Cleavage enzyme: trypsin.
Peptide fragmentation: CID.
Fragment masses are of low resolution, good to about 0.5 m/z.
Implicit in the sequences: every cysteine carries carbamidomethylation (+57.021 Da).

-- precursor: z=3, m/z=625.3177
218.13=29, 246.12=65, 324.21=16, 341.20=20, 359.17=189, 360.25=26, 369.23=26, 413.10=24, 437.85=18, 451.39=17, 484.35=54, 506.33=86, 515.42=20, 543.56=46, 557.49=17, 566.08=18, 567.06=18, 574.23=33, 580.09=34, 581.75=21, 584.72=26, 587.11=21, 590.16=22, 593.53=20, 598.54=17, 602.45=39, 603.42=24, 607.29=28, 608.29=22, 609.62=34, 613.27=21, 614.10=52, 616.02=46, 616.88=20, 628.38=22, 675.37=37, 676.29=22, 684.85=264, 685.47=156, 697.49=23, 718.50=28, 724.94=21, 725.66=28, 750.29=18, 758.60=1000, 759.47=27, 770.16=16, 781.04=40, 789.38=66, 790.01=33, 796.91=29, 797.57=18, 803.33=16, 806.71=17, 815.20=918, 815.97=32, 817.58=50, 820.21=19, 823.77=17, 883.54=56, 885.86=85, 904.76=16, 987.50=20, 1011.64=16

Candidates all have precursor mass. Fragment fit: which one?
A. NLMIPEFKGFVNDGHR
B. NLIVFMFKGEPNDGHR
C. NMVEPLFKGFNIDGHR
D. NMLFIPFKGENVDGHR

D
The b and y ions that match come to 9 for A, 9 for B, 4 for C and 13 for D.

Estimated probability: 99%
Assigned peaks:
  369.23 y3
  484.35 y4
  697.49 y6
  883.54 y8
  580.09 y10^2
  628.38 y11^2
  684.85 y12^2
  758.60 y13^2
  815.20 y14^2
  246.12 b2
  359.17 b3
  602.45 b5-NH3
  218.13 a2
  506.33 b4 or y9^2
  360.25 b3 iso1